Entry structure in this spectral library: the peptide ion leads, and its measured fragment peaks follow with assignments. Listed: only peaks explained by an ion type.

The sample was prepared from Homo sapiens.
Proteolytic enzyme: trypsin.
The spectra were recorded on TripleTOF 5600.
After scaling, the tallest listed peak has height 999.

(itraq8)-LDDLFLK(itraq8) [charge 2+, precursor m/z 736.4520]
(305.21 424) <intact tag>
(418.30 210) <b1>
(451.32 739) <y1>
(533.33 999) <b2>
(648.35 811) <b3>
(761.44 371) <b4>
(908.50 305) <b5>
(939.58 105) <y5>
(1021.57 263) <b6>
(1054.61 105) <y6>
Match confidence: 0.95

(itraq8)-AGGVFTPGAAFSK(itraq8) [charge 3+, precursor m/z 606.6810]
(226.12 755) <int. PGA>
(256.13 193) <int. TPG>
(305.21 424) <intact tag>
(376.25 356) <b1>
(433.28 322) <b2>
(451.33 642) <y1>
(490.29 613) <b3>
(491.29 356) <y7(2+)>
(538.35 836) <y2>
(589.36 999) <b4>
(685.41 613) <y3>
(736.43 221) <b5>
(837.47 579) <b6>
(884.52 193) <y6>
(981.58 199) <y7>
(1062.59 129) <b9>
(1425.77 32) <y12-NH3>
Match confidence: 0.99

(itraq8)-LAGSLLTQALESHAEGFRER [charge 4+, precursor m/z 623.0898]
(101.07 79) <Imm-Q>
(110.07 224) <Imm-H>
(175.12 268) <y1>
(201.13 67) <int. SL>
(215.14 99) <int. LT>
(230.12 269) <int. TQ>
(243.14 88) <int. LE>
(305.21 251) <intact tag>
(390.30 134) <a1>
(418.29 971) <b1>
(489.34 278) <b2>
(546.35 283) <b3>
(609.29 123) <y10(2+)>
(615.38 999) <b4-H2O>
(633.39 805) <b4>
(664.36 67) <y5>
(665.82 101) <y11(2+)>
(728.46 324) <b5-H2O>
(746.46 685) <b5>
(756.86 67) <y13-NH3(2+)>
(847.41 101) <y7-NH3>
(859.56 138) <b6>
(1088.53 157) <y9>
(1401.71 225) <y12>
(1630.80 157) <y14>
Match confidence: 0.99